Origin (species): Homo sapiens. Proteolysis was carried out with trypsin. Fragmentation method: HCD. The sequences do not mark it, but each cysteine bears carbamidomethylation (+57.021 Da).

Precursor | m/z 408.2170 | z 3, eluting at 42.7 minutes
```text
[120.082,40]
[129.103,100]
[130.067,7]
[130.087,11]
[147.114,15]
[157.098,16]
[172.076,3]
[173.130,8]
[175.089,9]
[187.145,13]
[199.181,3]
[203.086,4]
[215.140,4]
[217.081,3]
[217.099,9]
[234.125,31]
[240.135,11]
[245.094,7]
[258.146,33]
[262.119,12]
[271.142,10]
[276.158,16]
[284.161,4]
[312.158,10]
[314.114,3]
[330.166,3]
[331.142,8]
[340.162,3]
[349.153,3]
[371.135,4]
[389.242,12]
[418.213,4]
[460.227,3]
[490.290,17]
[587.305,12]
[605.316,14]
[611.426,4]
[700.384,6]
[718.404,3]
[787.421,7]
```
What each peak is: imm(F) at 120.082, a2 at 129.103, y2-NH3^2+ at 130.067, y1-NH3 at 130.087, y1 at 147.114, b2 at 157.098, TI-CO internal at 187.145, TI internal at 215.140, NF-CO internal at 234.125, y2-H2O at 258.146, NF internal at 262.119, b3 at 271.142, y2 at 276.158, LDT-H2O internal at 312.158, LDT internal at 330.166, NFS-H2O internal at 331.142, NFS internal at 349.153, y3 at 389.242, b4 at 418.213, y4 at 490.290, y5-H2O at 587.305, y5 at 605.316, y6 at 718.404, y7-H2O at 787.421
Proposed sequence: GVNFSLDTIEK (confident)
Formula: C54H87N13O19
Calculated mass: 1221.6241 Da
Precursor mass error: +4.1 ppm
Backbone bonds with an ion: 9 of 10
Protein match: Cerebral dopamine neurotrophic factor (CDNF, Q49AH0)
Residues: 55-65
Neutral mass: 1221.629 Da
Residues whose order the peaks leave open: G1-V2